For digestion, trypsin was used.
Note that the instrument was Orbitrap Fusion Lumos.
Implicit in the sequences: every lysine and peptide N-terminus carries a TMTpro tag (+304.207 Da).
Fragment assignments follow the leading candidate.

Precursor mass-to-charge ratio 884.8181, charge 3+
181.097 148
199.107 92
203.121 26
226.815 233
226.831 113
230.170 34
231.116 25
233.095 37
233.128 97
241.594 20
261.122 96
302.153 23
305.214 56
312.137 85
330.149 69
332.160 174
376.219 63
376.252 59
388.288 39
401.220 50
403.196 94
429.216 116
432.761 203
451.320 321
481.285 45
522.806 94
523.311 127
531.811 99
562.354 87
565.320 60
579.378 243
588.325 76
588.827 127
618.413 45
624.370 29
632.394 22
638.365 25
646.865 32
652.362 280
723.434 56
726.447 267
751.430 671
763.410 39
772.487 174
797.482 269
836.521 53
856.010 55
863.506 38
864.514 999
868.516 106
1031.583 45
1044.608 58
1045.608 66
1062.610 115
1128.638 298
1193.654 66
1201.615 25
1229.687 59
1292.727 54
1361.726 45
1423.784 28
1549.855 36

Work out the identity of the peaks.
451.320 is y1 +K | 579.378 is y2 +Q | 726.447 is y3 +F | 797.482 is y4 +A | 868.516 is y5 +A | 1031.583 is y6 +Y | 1128.638 is y7 +P | 1229.687 is y8 +T | 376.252 is b1 +A | 652.362 is b3 +FE | 751.430 is b4 +V | 864.514 is b5 +L | 1062.610 is b7 +PT | 1193.654 is b8 +M | 1292.727 is b9 +V | 562.354 is y2-NH3 | 1044.608 is b7-H2O | 624.370 is a3 | 723.434 is a4 | 836.521 is a5 | 181.097 is internal PT-H2O | 199.107 is internal PT | 203.121 is internal MV-CO | 231.116 is internal MV | 233.095 is internal TM | 233.128 is internal PY-CO | 261.122 is internal PY | 312.137 is internal PTM-H2O | 330.149 is internal PTM | 332.160 is internal PYA | 403.196 is internal PYAA | 429.216 is internal PTMV | 305.214 is tag ion | 1045.608 is b7-H2O iso1

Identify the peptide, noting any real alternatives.
AFEVLPTMVMTPYAAFQK
Confidence: 99%